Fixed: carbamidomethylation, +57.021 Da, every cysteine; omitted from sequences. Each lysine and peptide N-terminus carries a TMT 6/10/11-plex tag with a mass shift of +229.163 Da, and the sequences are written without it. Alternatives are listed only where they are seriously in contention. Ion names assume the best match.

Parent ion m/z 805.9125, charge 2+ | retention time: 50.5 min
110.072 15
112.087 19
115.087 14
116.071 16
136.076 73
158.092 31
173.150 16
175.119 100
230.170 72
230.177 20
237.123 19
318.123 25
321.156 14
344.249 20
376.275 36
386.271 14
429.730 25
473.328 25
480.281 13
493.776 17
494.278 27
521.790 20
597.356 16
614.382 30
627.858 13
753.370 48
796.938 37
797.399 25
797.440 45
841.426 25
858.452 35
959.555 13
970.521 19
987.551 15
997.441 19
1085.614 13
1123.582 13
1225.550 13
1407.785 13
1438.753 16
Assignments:
y1	175.12
y6	753.37
y8	997.44
y10	1225.55
b1	386.27
b3	614.38
b5	858.45
b5++	429.73
b7++	521.79
y1-NH3	158.09
y2-NH3	318.12
b3-NH3	597.36
b5-NH3	841.43
precursor-NH3++	797.40
imm(R-NH3)	112.09
imm(Y)	136.08
intact tag	230.17
Peptide: RLDEDLAAYCR - high
Matched intensity: 57%
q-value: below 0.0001
Source protein: 2',3'-cyclic-nucleotide 3'-phosphodiesterase (CNP, P09543)
Protein positions: 102-112
Protein's organism: Homo sapiens
Neutral mass: 1609.810 Da
Order not shown by the fragments: L2-D3, E4-D5, L6-A7, A8-C10

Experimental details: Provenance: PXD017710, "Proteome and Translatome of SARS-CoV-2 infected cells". This one is from Homo sapiens. Recorded for this sample: run type: fraction series; material: cells; fraction: 2. Protease for the digest: trypsin. For these measurements the instrument was Q Exactive HF and fragmentation was done by HCD.